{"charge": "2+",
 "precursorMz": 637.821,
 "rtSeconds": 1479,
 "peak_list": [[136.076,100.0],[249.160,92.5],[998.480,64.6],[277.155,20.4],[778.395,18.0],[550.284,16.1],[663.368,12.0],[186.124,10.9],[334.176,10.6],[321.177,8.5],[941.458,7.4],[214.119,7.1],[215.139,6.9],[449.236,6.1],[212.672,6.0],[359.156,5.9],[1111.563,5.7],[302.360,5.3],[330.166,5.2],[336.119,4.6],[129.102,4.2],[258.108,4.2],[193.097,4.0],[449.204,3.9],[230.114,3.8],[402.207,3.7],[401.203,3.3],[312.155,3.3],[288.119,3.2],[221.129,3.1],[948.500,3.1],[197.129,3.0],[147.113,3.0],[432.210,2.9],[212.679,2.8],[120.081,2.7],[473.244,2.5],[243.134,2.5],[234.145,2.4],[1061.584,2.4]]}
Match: YLGYDITQSSK (confidence 99%)
Molecular formula: C57H87N13O20; Monoisotopic mass: 1273.6190 Da; Matched intensity: 85%; Bonds covered: 10 of 10; Taxon: Legionella pneumophila; Neutral mass: 1273.627 Da; Order not shown by the fragments: none
Peaks accounted for:
136.076 immonium Y
249.160 a2
998.480 y9
277.155 b2
778.395 y7
550.284 y5
663.368 y6
334.176 b3
321.177 y3
941.458 y8
215.139 int(IT)
449.236 y4
1111.563 y10
330.166 int(DIT)
336.119 int(GYD)
129.102 y1-H2O
449.204 int(LGYD)
230.114 int(TQ)
312.155 int(DIT-H2O)
197.129 int(IT-H2O)
147.113 y1
432.210 y4-NH3
234.145 y2

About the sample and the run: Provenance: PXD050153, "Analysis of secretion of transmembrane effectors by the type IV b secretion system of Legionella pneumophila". Sampled organism(s): Legionella pneumophila. Proteins were subjected to digestion with trypsin. Fragmentation by HCD; spectra measured on Q Exactive.